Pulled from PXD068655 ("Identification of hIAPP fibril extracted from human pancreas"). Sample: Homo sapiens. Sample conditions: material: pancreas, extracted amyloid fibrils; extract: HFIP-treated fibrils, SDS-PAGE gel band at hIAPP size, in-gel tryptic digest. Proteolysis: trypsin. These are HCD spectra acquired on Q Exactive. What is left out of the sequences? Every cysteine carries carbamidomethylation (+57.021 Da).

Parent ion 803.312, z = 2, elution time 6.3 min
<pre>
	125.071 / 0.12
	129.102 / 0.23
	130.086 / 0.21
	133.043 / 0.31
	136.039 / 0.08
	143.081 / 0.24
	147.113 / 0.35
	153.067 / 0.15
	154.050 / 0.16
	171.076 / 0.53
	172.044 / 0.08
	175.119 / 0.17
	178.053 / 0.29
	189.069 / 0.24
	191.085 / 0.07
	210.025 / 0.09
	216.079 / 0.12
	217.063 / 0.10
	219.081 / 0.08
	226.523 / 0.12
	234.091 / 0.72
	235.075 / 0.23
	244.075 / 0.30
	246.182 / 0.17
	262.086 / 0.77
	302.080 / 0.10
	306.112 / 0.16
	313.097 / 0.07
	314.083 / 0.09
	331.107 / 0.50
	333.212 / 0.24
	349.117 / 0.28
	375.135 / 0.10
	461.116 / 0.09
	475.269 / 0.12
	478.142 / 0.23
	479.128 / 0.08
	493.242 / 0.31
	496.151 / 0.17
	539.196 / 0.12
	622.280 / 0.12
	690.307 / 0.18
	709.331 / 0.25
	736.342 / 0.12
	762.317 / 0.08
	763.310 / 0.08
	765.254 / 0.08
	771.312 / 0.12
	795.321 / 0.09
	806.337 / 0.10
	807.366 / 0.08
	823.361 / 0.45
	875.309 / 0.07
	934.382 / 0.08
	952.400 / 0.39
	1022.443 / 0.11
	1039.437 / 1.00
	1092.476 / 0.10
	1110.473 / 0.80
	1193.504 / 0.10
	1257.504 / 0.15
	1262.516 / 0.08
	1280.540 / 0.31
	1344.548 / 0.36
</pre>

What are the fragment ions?
y1-H2O 129.10, y1-NH3 130.09, a1 133.04, y1 147.11, M(ox)A-CO internal 191.09, SM(ox)-H2O internal 217.06, M(ox)A internal 219.08, a2 234.09, SM(ox) internal 235.08, b2-H2O 244.08, y2 246.18, b2 262.09, SM(ox)A internal 306.11, b3-H2O 331.11, y3 333.21, b3 349.12, b4-H2O 478.14, y4 493.24, b4 496.15, y5 622.28, y6 709.33, b7-H2O 765.25, prec-CH4SO 2+ 771.31, y7-NH3 806.34, y7 823.36, y8-H2O 934.38, y8 952.40, y9 1039.44, y10-H2O 1092.48, y10 1110.47, y11-CH4SO 1193.50, y11 1257.50, y12-CH4SO 1280.54, y12 1344.55

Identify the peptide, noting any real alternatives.
1. CTSM(ox)ASENSECSVK - 99%

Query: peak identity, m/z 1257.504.
The peak at m/z 1257.504 comes from y11, that is, the last 11 residues (MASENSECSVK), charge 1+.

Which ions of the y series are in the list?
y1, y2, y3, y4, y5, y6, y7, y8, y9, y10, y11 and y12.